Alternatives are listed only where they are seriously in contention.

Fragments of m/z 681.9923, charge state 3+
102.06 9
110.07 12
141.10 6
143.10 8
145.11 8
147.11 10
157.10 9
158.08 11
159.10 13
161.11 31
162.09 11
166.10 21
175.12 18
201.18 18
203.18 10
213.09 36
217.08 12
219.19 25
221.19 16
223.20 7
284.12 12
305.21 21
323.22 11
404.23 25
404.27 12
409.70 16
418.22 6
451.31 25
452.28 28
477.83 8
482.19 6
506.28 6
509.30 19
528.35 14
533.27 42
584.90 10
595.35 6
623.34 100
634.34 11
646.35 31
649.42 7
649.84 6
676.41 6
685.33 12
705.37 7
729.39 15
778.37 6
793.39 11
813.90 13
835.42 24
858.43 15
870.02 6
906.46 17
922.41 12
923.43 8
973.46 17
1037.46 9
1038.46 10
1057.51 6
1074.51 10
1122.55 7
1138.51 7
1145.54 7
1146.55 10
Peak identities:
| m/z | ion |
|---|---|
| 175.12 | y1 |
| 404.23 | y4 |
| 533.27 | y5 |
| 646.35 | y6 |
| 793.39 | y7 |
| 922.41 | y8 |
| 1037.46 | y9 |
| 1138.51 | y10 |
| 452.28 | b1 |
| 509.30 | b2 |
| 623.34 | b3 |
| 835.42 | b5 |
| 906.46 | b6 |
| 1122.55 | b8 |
| 729.39 | y7-CH4SO |
| 858.43 | y8-CH4SO |
| 973.46 | y9-CH4SO |
| 1074.51 | y10-CH4SO |
| 1145.54 | y11-CH4SO |
| 595.35 | a3 |
| 284.12 | internal-PDA |
| 102.06 | immonium E |
| 1038.46 | y9 isotope |
| 1146.55 | y11-CH4SO isotope |
Top candidate: (itraq8)-FGNPDATDEM(ox)IESAAR - 99%
PTMs: an iTRAQ 8-plex tag on the N-terminus and oxidation on M10 | Molecular formula: C78[13C]7H134N23[15N]O32S | Calculated monoisotopic mass: 2042.9522 Da | Precursor error: +1.4 ppm | Cleavages seen: 12 of 15 | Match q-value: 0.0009 | Protein match: ABC transporter (PHATRDRAFT_21548, B7G341) | Protein positions: 530-545

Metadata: The sample was obtained from Phaeodactylum tricornutum. Recorded for this sample: material: cells. Digestion was done with trypsin. Data acquired on LTQ Orbitrap Velos.